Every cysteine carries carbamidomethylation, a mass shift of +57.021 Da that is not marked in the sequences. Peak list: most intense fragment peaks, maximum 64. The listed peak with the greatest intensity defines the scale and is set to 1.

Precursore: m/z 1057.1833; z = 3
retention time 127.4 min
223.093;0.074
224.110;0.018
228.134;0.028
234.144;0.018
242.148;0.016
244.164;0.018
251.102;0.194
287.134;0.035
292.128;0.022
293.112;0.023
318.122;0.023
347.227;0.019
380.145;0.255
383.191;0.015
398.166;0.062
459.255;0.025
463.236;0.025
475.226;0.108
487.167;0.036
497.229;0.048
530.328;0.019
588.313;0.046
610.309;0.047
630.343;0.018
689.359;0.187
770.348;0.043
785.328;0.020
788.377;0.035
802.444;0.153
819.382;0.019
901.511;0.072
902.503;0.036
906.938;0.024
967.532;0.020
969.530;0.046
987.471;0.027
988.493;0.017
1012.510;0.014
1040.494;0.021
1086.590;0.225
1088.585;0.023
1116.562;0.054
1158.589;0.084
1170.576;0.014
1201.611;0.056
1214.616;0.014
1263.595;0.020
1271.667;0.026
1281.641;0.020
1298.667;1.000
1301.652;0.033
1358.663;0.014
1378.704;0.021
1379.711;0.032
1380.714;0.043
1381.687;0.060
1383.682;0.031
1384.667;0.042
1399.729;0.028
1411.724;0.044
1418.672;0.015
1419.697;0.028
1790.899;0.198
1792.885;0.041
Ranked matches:
* AISEYQQLANHVGLHSASM[Oxidation]PGINCLDISK: 60%
Neutral mass: 3168.528 Da
Assignments:
223.093;0.074 = ?
224.110;0.018 = ?
228.134;0.028 = ?
234.144;0.018 = y2
242.148;0.016 = ?
244.164;0.018 = a3
251.102;0.194 = ?
287.134;0.035 = ?
292.128;0.022 = ?
293.112;0.023 = ?
318.122;0.023 = ?
347.227;0.019 = y3
380.145;0.255 = ?
383.191;0.015 = b4-18
398.166;0.062 = ?
459.255;0.025 = ?
463.236;0.025 = ?
475.226;0.108 = ?
487.167;0.036 = ?
497.229;0.048 = ?
530.328;0.019 = ?
588.313;0.046 = ?
610.309;0.047 = ?
630.343;0.018 = ?
689.359;0.187 = ?
770.348;0.043 = ?
785.328;0.020 = ?
788.377;0.035 = ?
802.444;0.153 = ?
819.382;0.019 = ?
901.511;0.072 = ?
902.503;0.036 = ?
906.938;0.024 = ?
967.532;0.020 = ?
969.530;0.046 = ?
987.471;0.027 = b9-17
988.493;0.017 = ?
1012.510;0.014 = ?
1040.494;0.021 = ?
1086.590;0.225 = ?
1088.585;0.023 = ?
1116.562;0.054 = y10
1158.589;0.084 = ?
1170.576;0.014 = ?
1201.611;0.056 = ?
1214.616;0.014 = ?
1263.595;0.020 = y11
1271.667;0.026 = ?
1281.641;0.020 = ?
1298.667;1.000 = ?
1301.652;0.033 = ?
1358.663;0.014 = ?
1378.704;0.021 = ?
1379.711;0.032 = ?
1380.714;0.043 = ?
1381.687;0.060 = ?
1383.682;0.031 = ?
1384.667;0.042 = ?
1399.729;0.028 = ?
1411.724;0.044 = b13
1418.672;0.015 = ?
1419.697;0.028 = ?
1790.899;0.198 = ?
1792.885;0.041 = ?

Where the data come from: Source organism: Schistosoma mansoni. The sample: material: male head; time: adult, 45 days after mouse infection; sex: male. enzyme=trypsin.